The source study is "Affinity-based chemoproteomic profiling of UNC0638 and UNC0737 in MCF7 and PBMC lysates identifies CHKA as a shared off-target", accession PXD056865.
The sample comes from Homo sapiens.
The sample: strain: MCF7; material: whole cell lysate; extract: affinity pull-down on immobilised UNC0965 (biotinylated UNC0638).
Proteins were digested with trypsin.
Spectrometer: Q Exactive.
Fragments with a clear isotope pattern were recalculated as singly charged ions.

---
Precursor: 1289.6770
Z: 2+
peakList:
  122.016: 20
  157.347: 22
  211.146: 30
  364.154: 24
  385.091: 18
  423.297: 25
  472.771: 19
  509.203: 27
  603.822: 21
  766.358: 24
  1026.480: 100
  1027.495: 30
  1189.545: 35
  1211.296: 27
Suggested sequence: ITFDYTLPLVLLYPYEQAQYK
Match confidence: weak
Other possibilities: -
Neutral mass: 2577.339 Da
Ions assigned:
1026.48,y8
1189.55,y9
423.30,int(LPLV)
766.36,y6